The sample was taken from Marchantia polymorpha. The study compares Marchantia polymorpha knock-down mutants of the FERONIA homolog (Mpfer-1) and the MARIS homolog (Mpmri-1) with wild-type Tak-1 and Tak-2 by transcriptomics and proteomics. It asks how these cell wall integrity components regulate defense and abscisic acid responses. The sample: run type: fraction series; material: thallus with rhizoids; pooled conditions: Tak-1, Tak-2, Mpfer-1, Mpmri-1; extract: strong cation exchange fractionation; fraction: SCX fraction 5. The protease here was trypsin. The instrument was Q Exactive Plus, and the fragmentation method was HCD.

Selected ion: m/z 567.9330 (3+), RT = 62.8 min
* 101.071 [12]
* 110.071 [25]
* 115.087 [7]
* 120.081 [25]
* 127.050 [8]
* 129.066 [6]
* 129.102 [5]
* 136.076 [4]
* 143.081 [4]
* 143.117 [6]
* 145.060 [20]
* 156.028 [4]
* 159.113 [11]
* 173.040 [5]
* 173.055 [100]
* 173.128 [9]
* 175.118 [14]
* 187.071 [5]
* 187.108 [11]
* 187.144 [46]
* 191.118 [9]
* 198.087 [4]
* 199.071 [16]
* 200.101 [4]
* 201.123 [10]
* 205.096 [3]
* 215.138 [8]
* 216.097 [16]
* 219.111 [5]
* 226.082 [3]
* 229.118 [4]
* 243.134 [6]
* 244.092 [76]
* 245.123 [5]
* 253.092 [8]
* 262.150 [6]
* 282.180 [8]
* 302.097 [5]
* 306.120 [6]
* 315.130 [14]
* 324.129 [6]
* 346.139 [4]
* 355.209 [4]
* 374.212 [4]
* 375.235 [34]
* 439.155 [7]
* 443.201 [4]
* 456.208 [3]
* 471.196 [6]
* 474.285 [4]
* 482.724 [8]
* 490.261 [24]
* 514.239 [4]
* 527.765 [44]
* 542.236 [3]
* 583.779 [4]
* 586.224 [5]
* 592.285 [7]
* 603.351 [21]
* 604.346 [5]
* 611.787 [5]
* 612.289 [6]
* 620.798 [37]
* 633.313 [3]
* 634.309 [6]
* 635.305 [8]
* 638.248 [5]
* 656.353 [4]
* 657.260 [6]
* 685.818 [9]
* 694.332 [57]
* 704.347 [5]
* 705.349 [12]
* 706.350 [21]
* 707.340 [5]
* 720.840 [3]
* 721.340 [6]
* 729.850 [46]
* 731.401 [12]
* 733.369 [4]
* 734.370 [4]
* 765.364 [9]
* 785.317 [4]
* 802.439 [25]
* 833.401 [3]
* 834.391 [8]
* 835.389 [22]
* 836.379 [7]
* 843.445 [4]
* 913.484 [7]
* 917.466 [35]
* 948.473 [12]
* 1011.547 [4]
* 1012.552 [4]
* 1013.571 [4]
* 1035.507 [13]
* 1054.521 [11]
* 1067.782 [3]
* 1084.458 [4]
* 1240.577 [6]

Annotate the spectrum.
| m/z | ion |
|---|---|
| 101.071 | immonium Q |
| 110.071 | immonium H |
| 115.087 | int(AA-CO) |
| 120.081 | immonium F |
| 129.066 | int(GA) |
| 143.081 | int(AA) |
| 145.060 | a(2) |
| 173.055 | b(2) |
| 173.128 | int(LS-CO) |
| 175.118 | y(1) |
| 187.071 | int(GE) |
| 191.118 | int(AF-CO) |
| 200.101 | int(AQ) |
| 201.123 | int(LS) |
| 205.096 | int(FG) |
| 216.097 | a(3) |
| 219.111 | int(AF) |
| 226.082 | b(3)-H2O |
| 229.118 | int(LD) |
| 244.092 | b(3) |
| 245.123 | y(2)-NH3 |
| 253.092 | int(HD) |
| 262.150 | y(2) |
| 306.120 | int(GEH-H2O) |
| 315.130 | b(4) |
| 324.129 | int(GEH) |
| 375.235 | y(3) |
| 439.155 | int(GEHD) |
| 471.196 | int(FGEH) |
| 490.261 | y(4) |
| 527.765 | y(9)(2+) |
| 583.779 | y(10)-NH3(2+) |
| 592.285 | y(10)(2+) |
| 611.787 | y(11)-H2O(2+) |
| 612.289 | y(11)-NH3(2+) |
| 620.798 | y(11)(2+) |
| 685.818 | y(12)-NH3(2+) |
| 694.332 | y(12)(2+) |
| 720.840 | y(13)-H2O(2+) |
| 721.340 | y(13)-NH3(2+) |
| 729.850 | y(13)(2+) |
| 731.401 | y(6) |
| 765.364 | y(14)(2+) |
| 785.317 | b(8) |
| 802.439 | y(7) |
| 917.466 | y(8) |
| 1054.521 | y(9) |
| 1240.577 | y(11) |

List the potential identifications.
DGAAFGEHDAQLDLSR
Est. probability: 99%

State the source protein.
Ureidoglycolate hydrolase (Mp_1g02780, A0AAF6AKU7), residues 118 to 133; number of other genes with the same peptide: 1.

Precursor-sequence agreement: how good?
That is an error of +1.0 ppm, since the calculated m/z is 567.9324.

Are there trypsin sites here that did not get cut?
The peptide contains none.